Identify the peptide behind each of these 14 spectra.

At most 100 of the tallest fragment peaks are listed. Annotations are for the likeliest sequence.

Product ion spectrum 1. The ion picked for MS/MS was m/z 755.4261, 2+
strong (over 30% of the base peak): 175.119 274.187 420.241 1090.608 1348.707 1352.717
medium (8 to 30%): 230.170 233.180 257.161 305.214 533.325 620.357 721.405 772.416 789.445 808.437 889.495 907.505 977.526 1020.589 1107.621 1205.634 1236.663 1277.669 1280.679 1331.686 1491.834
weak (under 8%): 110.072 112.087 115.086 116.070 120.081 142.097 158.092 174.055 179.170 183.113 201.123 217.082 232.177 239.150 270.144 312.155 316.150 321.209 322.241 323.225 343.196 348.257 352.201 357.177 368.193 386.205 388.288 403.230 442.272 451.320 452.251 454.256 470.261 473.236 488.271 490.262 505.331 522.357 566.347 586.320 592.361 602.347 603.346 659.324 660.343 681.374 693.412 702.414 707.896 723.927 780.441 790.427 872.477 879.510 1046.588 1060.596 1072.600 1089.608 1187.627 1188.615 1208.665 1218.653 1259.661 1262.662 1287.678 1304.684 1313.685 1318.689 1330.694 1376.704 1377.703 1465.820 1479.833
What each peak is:
m/z 175.119: y1 +R
m/z 274.187: y2 +V
m/z 403.230: y3 +E
m/z 490.262: y4 +S
m/z 603.346: y5 +L
m/z 702.414: y6 +V
m/z 789.445: y7 +S
m/z 977.526: y9 +ST
m/z 1090.608: y10 +L
m/z 420.241: b1 +(tmtpro)-D
m/z 533.325: b2 +L
m/z 620.357: b3 +S
m/z 721.405: b4 +T
m/z 808.437: b5 +S
m/z 907.505: b6 +V
m/z 1020.589: b7 +L
m/z 1107.621: b8 +S
m/z 1236.663: b9 +E
m/z 158.092: y1-NH3
m/z 257.161: y2-NH3
m/z 386.205: y3-NH3
m/z 473.236: y4-NH3
m/z 586.320: y5-NH3
m/z 343.196: y6-NH3^2
m/z 772.416: y7-NH3
m/z 872.477: y8-H2O
m/z 1072.600: y10-H2O
m/z 602.347: b3-H2O
m/z 790.427: b5-H2O
m/z 889.495: b6-H2O
m/z 1089.608: b8-H2O
m/z 1218.653: b9-H2O
m/z 505.331: a2
m/z 592.361: a3
m/z 693.412: a4
m/z 780.441: a5
m/z 879.510: a6
m/z 1208.665: a9
m/z 183.113: internal LS-H2O
m/z 201.123: internal LS
m/z 217.082: internal SE
m/z 316.150: internal SEV
m/z 112.087: imm. R-NH3
m/z 305.214: intact tag
Best candidate: (tmtpro)-DLSTSVLSEVR
P(correct): 99%
Mods: a TMTpro tag on the N-terminus | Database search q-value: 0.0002

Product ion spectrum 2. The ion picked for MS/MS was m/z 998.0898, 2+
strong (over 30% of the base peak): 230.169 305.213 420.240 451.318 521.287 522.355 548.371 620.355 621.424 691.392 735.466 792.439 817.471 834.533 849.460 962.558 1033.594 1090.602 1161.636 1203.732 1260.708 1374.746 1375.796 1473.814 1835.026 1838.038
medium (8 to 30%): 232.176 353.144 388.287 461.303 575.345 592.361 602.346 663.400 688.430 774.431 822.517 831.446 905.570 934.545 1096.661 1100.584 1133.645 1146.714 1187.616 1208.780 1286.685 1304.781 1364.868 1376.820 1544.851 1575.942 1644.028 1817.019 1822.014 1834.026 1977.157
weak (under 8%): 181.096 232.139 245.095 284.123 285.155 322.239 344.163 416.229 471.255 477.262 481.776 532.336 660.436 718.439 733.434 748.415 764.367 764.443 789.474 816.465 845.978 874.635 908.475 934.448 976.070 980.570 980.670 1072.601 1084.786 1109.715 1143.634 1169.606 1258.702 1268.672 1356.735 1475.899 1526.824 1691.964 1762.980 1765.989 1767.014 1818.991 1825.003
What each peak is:
m/z 451.318: y1 +K(tmtpro)
m/z 522.355: y2 +A
m/z 621.424: y3 +V
m/z 735.466: y4 +N
m/z 834.533: y5 +V
m/z 905.570: y6 +A
m/z 1146.714: y9 +LAG
m/z 1203.732: y10 +G
m/z 1304.781: y11 +T
m/z 1575.942: y14 +TVA
m/z 420.240: b1 +(tmtpro)-D
m/z 521.287: b2 +T
m/z 620.355: b3 +V
m/z 691.392: b4 +A
m/z 792.439: b5 +T
m/z 849.460: b6 +G
m/z 1090.602: b9 +LAG
m/z 1161.636: b10 +A
m/z 1260.708: b11 +V
m/z 1374.746: b12 +N
m/z 1473.814: b13 +V
m/z 1544.851: b14 +A
m/z 718.439: y4-NH3
m/z 602.346: b3-H2O
m/z 774.431: b5-H2O
m/z 831.446: b6-H2O
m/z 1072.601: b9-H2O
m/z 1143.634: b10-H2O
m/z 1356.735: b12-H2O
m/z 592.361: a3
m/z 663.400: a4
m/z 764.443: a5
m/z 1133.645: a10
m/z 285.155: internal AVN
m/z 305.213: intact tag
Best candidate: (tmtpro)-DTVATGLAGAVNVAK(tmtpro)
P(correct): 99%
Mods: a TMTpro tag on the N-terminus and a TMTpro tag on K15 | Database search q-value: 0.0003 | Protein match: Perilipin-4 (Plin4, O88492)

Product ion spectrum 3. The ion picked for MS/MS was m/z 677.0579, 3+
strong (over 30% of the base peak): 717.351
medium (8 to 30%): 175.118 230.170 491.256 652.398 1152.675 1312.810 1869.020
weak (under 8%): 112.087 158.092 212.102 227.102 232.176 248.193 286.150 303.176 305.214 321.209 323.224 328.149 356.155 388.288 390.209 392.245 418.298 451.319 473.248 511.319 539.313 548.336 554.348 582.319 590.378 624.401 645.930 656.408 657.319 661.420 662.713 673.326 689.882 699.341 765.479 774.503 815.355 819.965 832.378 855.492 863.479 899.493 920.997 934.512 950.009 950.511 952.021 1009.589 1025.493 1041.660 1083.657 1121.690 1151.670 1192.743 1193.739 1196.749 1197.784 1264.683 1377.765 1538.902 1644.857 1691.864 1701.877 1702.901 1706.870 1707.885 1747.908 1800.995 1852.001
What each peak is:
m/z 175.118: y1 +R
m/z 303.176: y2 +Q
m/z 390.209: y3 +S
m/z 491.256: y4 +T
m/z 717.351: y6 +PE
m/z 832.378: y7 +D
m/z 1264.683: y8 +K(tmtpro)
m/z 1377.765: y9 +L
m/z 392.245: b1 +(tmtpro)-S
m/z 539.313: b2 +F
m/z 652.398: b3 +L
m/z 765.479: b4 +L
m/z 1197.784: b5 +K(tmtpro)
m/z 1312.810: b6 +D
m/z 1538.902: b8 +PE
m/z 158.092: y1-NH3
m/z 286.150: y2-NH3
m/z 473.248: y4-H2O
m/z 699.341: y6-H2O
m/z 815.355: y7-NH3
m/z 511.319: a2
m/z 624.401: a3
m/z 227.102: internal PE
m/z 328.149: internal PET
m/z 548.336: internal K(tmtpro)D
m/z 661.420: internal LK(tmtpro)D
m/z 774.503: internal LLK(tmtpro)D
m/z 112.087: imm. R-NH3
m/z 305.214: intact tag
Best candidate: (tmtpro)-SFLLK(tmtpro)DPETSQR
P(correct): 99%
Mods: a TMTpro tag on the N-terminus and a TMTpro tag on K5 | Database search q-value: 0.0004 | Protein match: Serine hydroxymethyltransferase, mitochondrial (Shmt2, Q9CZN7)

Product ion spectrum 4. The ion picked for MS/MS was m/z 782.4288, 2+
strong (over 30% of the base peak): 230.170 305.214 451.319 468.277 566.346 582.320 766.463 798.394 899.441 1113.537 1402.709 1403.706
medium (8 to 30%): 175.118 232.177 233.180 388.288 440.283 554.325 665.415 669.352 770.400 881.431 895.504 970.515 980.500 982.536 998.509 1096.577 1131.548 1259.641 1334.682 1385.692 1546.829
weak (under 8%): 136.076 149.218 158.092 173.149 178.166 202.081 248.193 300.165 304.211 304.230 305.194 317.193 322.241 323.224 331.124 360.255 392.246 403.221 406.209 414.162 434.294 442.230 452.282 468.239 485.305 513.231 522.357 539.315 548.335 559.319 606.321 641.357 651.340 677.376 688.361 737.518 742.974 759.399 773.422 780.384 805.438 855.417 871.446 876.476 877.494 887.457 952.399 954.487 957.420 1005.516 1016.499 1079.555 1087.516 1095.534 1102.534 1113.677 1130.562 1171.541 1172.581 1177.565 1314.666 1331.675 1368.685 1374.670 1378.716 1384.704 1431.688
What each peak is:
m/z 451.319: y1 +K(tmtpro)
m/z 566.346: y2 +D
m/z 665.415: y3 +V
m/z 766.463: y4 +T
m/z 895.504: y5 +E
m/z 982.536: y6 +S
m/z 1096.577: y7 +N
m/z 468.277: b1 +(tmtpro)-Y
m/z 582.320: b2 +N
m/z 669.352: b3 +S
m/z 798.394: b4 +E
m/z 899.441: b5 +T
m/z 998.509: b6 +V
m/z 1113.537: b7 +D
m/z 434.294: y1-NH3
m/z 548.335: y2-H2O
m/z 877.494: y5-H2O
m/z 1079.555: y7-NH3
m/z 651.340: b3-H2O
m/z 780.384: b4-H2O
m/z 881.431: b5-H2O
m/z 980.500: b6-H2O
m/z 1095.534: b7-H2O
m/z 440.283: a1
m/z 554.325: a2
m/z 641.357: a3
m/z 770.400: a4
m/z 871.446: a5
m/z 970.515: a6
m/z 773.422: parent-H2O^2
m/z 202.081: internal NS
m/z 331.124: internal NSE
m/z 136.076: imm. Y
m/z 305.214: intact tag
Best candidate: (tmtpro)-YNSETVDK(tmtpro)
P(correct): 99%
Mods: a TMTpro tag on the N-terminus and a TMTpro tag on K8 | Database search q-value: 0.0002 | Protein match: Nardilysin (Nrdc, Q8BHG1)

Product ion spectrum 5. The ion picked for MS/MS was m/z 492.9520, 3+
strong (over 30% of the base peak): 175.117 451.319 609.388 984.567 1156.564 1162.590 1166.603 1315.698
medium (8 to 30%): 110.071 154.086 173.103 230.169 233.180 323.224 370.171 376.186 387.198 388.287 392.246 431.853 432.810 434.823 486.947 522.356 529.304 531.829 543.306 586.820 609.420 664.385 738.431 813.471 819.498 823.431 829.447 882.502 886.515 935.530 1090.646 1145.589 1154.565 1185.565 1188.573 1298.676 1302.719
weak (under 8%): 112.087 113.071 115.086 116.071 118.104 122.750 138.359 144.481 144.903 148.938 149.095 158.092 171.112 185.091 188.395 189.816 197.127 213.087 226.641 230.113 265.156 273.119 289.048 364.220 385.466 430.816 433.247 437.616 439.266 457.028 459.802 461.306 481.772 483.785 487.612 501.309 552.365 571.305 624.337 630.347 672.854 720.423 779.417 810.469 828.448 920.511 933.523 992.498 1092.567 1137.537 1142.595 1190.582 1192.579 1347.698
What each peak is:
m/z 175.117: y1 +R
m/z 387.198: y3 +PD
m/z 819.498: y4 +K(tmtpro)
m/z 543.306: y6^2 +HE
m/z 392.246: b1 +(tmtpro)-S
m/z 529.304: b2 +H
m/z 265.156: b2^2
m/z 1090.646: b4 +EK(tmtpro)
m/z 1302.719: b6 +PD
m/z 158.092: y1-NH3
m/z 273.119: y2-NH3
m/z 370.171: y3-NH3
m/z 501.309: a2
m/z 630.347: a3
m/z 486.947: parent-H2O^3
m/z 110.071: imm. H
m/z 112.087: imm. R-NH3
Best candidate: (tmtpro)-SHEK(tmtpro)PDR
P(correct): 85%
Mods: a TMTpro tag on the N-terminus and a TMTpro tag on K4 | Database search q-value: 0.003 | Protein match: Polyglutamine-binding protein 1 (Pqbp1, Q91VJ5)

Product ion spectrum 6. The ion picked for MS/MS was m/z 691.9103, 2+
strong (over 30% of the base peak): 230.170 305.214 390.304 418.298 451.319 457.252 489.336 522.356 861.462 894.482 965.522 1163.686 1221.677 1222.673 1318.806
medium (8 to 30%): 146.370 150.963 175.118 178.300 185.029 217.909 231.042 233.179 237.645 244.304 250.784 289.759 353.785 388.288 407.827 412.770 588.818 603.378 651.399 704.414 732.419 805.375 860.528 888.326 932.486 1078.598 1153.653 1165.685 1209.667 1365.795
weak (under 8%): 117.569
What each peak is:
m/z 451.319: y1 +K(tmtpro)
m/z 522.356: y2 +A
m/z 651.399: y3 +E
m/z 894.482: y5 +NE
m/z 965.522: y6 +A
m/z 418.298: b1 +(tmtpro)-L
m/z 489.336: b2 +A
m/z 603.378: b3 +N
m/z 732.419: b4 +E
m/z 861.462: b5 +E
m/z 390.304: a1
m/z 305.214: intact tag
Best candidate: (tmtpro)-LANEEAK(tmtpro)
P(correct): 99%
Mods: a TMTpro tag on the N-terminus and a TMTpro tag on K7 | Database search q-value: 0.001 | Protein match: Nebulin (Neb, A0A571BF58)

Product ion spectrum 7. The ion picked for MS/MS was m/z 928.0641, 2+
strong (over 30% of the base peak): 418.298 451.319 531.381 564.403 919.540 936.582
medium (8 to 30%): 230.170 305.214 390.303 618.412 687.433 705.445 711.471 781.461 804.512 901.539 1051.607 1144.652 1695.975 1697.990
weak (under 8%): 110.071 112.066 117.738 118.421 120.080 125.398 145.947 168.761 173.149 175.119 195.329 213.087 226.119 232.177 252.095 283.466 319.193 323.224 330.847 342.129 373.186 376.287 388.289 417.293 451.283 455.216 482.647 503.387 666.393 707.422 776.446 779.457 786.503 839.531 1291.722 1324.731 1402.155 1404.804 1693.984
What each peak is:
m/z 451.319: y1 +K(tmtpro)
m/z 564.403: y2 +L
m/z 711.471: y3 +F
m/z 839.531: y4 +Q
m/z 936.582: y5 +P
m/z 1051.607: y6 +D
m/z 1324.731: y9 +SSV
m/z 418.298: b1 +(tmtpro)-L
m/z 531.381: b2 +I
m/z 618.412: b3 +S
m/z 705.445: b4 +S
m/z 804.512: b5 +V
m/z 919.540: b6 +D
m/z 1144.652: b8 +PQ
m/z 1291.722: b9 +F
m/z 1404.804: b10 +L
m/z 687.433: b4-H2O
m/z 786.503: b5-H2O
m/z 390.303: a1
m/z 503.387: a2
m/z 213.087: internal DP
m/z 226.119: internal PQ
m/z 373.186: internal PQF
m/z 120.080: imm. F
m/z 305.214: intact tag
Best candidate: (tmtpro)-LISSVDPQFLK(tmtpro)
P(correct): 99%
Mods: a TMTpro tag on the N-terminus and a TMTpro tag on K11 | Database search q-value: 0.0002 | Protein match: Protein PBDC1 (Pbdc1, Q9D0B6)

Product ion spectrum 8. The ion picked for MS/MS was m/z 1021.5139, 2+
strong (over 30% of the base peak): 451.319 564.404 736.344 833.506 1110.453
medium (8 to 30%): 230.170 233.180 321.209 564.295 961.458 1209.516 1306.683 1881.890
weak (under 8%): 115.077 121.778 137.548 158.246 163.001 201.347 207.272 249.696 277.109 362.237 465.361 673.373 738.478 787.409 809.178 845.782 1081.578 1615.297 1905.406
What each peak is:
m/z 451.319: y1 +K[+304.2071]
m/z 564.404: y2 +L
m/z 833.506: y5 +PGD
m/z 1081.578: y7 +C[+45.9877]V
m/z 1306.683: y10 +PGA
m/z 362.237: b1 +[+304.2071]-G
m/z 564.295: b3 +SD
m/z 736.344: b5 +GD
m/z 961.458: b8 +PGA
m/z 1110.453: b9 +C[+45.9877]
m/z 1209.516: b10 +V
Best candidate: [+304.2071]-GSDGDPGAC[+45.9877]VPGDLK[+304.2071]
P(correct): 90%
Protein match: Lysine-specific demethylase 9 (Rsbn1, Q80T69)

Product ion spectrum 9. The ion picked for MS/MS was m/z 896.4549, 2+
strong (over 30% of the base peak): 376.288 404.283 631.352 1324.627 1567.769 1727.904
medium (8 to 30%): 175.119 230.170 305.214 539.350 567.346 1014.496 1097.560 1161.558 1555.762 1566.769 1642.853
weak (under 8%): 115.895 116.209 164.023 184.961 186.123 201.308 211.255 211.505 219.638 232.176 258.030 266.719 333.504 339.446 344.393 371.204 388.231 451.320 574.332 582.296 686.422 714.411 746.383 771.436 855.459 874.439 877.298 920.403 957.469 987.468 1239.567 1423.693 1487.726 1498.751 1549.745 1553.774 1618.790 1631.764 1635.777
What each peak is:
m/z 175.119: y1 +R
m/z 388.231: y3 +NV
m/z 574.332: y5 +SV
m/z 631.352: y6 +G
m/z 746.383: y7 +D
m/z 874.439: y8 +Q
m/z 404.283: b1 +(tmtpro)-V
m/z 567.346: b2 +Y
m/z 714.411: b3 +F
m/z 771.436: b4 +G
m/z 1161.558: b7 +M(ox)QD
m/z 371.204: y3-NH3
m/z 957.469: y9-CH4SO
m/z 1014.496: y10-CH4SO
m/z 1324.627: y12-CH4SO
m/z 1097.560: b7-CH4SO
m/z 376.288: a1
m/z 539.350: a2
m/z 686.422: a3
m/z 305.214: intact tag
Best candidate: (tmtpro)-VYFGM(ox)QDGSVNVR
P(correct): 99%
Mods: a TMTpro tag on the N-terminus and oxidation on M5 | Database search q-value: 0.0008 | Protein match: Ribose-5-phosphate isomerase (Rpia, P47968)

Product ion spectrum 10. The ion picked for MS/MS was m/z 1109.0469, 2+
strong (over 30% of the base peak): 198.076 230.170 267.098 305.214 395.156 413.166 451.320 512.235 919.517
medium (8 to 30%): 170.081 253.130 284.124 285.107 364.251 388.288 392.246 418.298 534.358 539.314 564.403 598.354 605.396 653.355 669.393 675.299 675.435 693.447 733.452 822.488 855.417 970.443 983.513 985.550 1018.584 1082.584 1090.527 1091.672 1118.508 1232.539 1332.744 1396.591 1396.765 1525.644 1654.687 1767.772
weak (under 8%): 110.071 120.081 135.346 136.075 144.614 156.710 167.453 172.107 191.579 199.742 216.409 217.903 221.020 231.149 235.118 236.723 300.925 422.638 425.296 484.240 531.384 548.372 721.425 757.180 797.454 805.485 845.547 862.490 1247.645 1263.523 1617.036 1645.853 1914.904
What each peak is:
m/z 451.320: y1 +K(tmtpro)
m/z 564.403: y2 +L
m/z 693.447: y3 +E
m/z 822.488: y4 +E
m/z 985.550: y5 +Y
m/z 1247.645: y7 +FD
m/z 392.246: b1 +(tmtpro)-S
m/z 539.314: b2 +F
m/z 653.355: b3 +N
m/z 855.417: b5 +SD
m/z 970.443: b6 +D
m/z 1232.539: b8 +FD
m/z 675.435: y3-H2O
m/z 364.251: a1
m/z 120.081: imm. F
m/z 136.075: imm. Y
m/z 305.214: intact tag
Best candidate: (tmtpro)-SFNSDDFDYEELK(tmtpro)
P(correct): 99%
Mods: a TMTpro tag on the N-terminus and a TMTpro tag on K13 | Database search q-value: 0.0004 | Protein match: Glucose-induced degradation protein 4 homolog (Gid4, Q9CPY6)

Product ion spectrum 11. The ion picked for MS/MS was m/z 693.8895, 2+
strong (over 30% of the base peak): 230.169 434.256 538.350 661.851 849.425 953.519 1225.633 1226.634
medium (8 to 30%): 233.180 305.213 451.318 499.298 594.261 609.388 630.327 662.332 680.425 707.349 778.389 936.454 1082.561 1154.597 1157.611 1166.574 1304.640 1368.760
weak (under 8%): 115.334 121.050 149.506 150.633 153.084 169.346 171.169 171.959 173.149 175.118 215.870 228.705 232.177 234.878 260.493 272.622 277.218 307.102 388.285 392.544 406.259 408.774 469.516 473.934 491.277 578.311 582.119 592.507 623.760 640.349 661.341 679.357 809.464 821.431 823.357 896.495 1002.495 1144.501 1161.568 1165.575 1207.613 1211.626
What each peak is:
m/z 451.318: y1 +K(tmtpro)
m/z 538.350: y2 +S
m/z 609.388: y3 +A
m/z 680.425: y4 +A
m/z 809.464: y5 +E
m/z 896.495: y6 +S
m/z 953.519: y7 +G
m/z 434.256: b1 +(tmtpro)-E
m/z 491.277: b2 +G
m/z 578.311: b3 +S
m/z 707.349: b4 +E
m/z 778.389: b5 +A
m/z 849.425: b6 +A
m/z 936.454: b7 +S
m/z 406.259: a1
m/z 679.357: a4
m/z 821.431: a6
m/z 305.213: intact tag
Best candidate: (tmtpro)-EGSEAASK(tmtpro)
P(correct): 99%
Mods: a TMTpro tag on the N-terminus and a TMTpro tag on K8 | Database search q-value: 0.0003 | Protein match: Unconventional myosin-Ib (Myo1b, P46735)

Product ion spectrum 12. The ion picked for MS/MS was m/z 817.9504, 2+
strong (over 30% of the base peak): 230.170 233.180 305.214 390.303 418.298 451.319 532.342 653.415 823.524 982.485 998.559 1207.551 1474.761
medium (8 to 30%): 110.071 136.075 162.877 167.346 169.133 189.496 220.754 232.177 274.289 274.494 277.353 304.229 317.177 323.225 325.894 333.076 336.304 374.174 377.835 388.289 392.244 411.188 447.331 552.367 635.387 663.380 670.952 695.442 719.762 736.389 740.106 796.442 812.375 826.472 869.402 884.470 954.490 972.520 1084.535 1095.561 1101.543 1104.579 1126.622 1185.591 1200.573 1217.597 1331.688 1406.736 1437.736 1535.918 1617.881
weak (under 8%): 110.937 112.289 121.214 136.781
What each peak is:
m/z 451.319: y1 +K[+304.2071]
m/z 552.367: y2 +T
m/z 653.415: y3 +T
m/z 823.524: y5 +GL
m/z 972.520: y6 +C[+45.9877]
m/z 1217.597: y8 +NM
m/z 418.298: b1 +[+304.2071]-I
m/z 532.342: b2 +N
m/z 663.380: b3 +M
m/z 812.375: b4 +C[+45.9877]
m/z 869.402: b5 +G
m/z 982.485: b6 +L
m/z 1200.573: y8-NH3
m/z 390.303: a1
m/z 635.387: a3
m/z 954.490: a6
m/z 305.214: intact tag
Best candidate: [+304.2071]-INMC[+45.9877]GLTTK[+304.2071]
P(correct): 90%
Protein match: Aspartate aminotransferase, cytoplasmic (Got1, P05201)

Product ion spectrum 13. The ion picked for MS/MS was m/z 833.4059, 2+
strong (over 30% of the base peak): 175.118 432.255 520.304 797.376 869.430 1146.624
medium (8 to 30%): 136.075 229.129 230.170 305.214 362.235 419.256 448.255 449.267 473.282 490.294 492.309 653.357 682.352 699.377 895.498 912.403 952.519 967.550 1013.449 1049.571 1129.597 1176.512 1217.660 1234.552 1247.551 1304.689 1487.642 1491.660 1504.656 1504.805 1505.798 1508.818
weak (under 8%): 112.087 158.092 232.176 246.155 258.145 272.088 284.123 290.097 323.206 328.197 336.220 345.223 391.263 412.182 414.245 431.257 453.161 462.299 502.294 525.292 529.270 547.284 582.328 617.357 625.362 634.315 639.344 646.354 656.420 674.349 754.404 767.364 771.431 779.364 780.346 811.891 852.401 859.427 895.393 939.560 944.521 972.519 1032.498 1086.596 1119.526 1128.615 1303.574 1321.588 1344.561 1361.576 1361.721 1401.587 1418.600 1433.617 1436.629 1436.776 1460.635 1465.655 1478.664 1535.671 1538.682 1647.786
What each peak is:
m/z 175.118: y1 +R
m/z 246.155: y2 +A
m/z 345.223: y3 +V
m/z 432.255: y4 +S
m/z 547.284: y5 +D
m/z 634.315: y6 +S
m/z 797.376: y7 +Y
m/z 912.403: y8 +D
m/z 1013.449: y9 +T
m/z 1176.512: y10 +Y
m/z 1247.551: y11 +A
m/z 419.256: b1 +(tmtpro)-N
m/z 490.294: b2 +A
m/z 653.357: b3 +Y
m/z 754.404: b4 +T
m/z 869.430: b5 +D
m/z 1032.498: b6 +Y
m/z 1119.526: b7 +S
m/z 1234.552: b8 +D
m/z 1321.588: b9 +S
m/z 158.092: y1-NH3
m/z 229.129: y2-NH3
m/z 328.197: y3-NH3
m/z 414.245: y4-H2O
m/z 529.270: y5-H2O
m/z 779.364: y7-H2O
m/z 780.346: y7-NH3
m/z 852.401: b5-NH3
m/z 1303.574: b9-H2O
m/z 391.263: a1
m/z 462.299: a2
m/z 625.362: a3
m/z 258.145: internal SVA
m/z 272.088: internal SDS-H2O
m/z 290.097: internal SDS
m/z 453.161: internal YSDS
m/z 112.087: imm. R-NH3
m/z 136.075: imm. Y
m/z 305.214: intact tag
Best candidate: (tmtpro)-NAYTDYSDSVAR
P(correct): 99%
Mods: a TMTpro tag on the N-terminus | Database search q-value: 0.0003 | Protein match: Transmembrane anterior posterior transformation protein 1 (Tapt1, Q4VBD2)

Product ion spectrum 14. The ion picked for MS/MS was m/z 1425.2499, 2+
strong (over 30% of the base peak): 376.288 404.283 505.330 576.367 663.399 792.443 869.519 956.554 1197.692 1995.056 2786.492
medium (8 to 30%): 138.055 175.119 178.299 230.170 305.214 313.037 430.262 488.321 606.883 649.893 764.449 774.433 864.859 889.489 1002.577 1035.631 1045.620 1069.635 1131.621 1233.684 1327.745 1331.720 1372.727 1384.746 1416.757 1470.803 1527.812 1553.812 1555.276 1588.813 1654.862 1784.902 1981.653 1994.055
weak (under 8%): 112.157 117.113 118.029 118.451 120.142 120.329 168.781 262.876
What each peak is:
m/z 175.119: y1 +R
m/z 488.321: y4 +SLL
m/z 869.519: y9
m/z 956.554: y10 +S
m/z 1069.635: y11 +L
m/z 1197.692: y13 +GA
m/z 1470.803: y16 +GSE
m/z 404.283: b1 +(tmtpro)-V
m/z 505.330: b2 +T
m/z 576.367: b3 +A
m/z 663.399: b4 +S
m/z 792.443: b5 +E
m/z 889.489: b6 +P
m/z 1002.577: b7 +L
m/z 1131.621: b8 +E
m/z 1994.055: y21-CH4SO
m/z 774.433: b5-H2O
m/z 1372.727: b11-CH4SO
m/z 376.288: a1
m/z 764.449: a5
m/z 305.214: intact tag
Best candidate: (tmtpro)-VTASEPLETM(ox)GSEGALSPGGVASLLR
P(correct): 99%
Mods: a TMTpro tag on the N-terminus and oxidation on M10 | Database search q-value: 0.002 | Protein match: Complement C4-B (C4b, P01029)

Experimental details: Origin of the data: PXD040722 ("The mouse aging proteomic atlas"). Species sampled: Mus musculus. The digest was prepared with trypsin. Measurements were performed with Orbitrap Fusion Lumos as the instrument.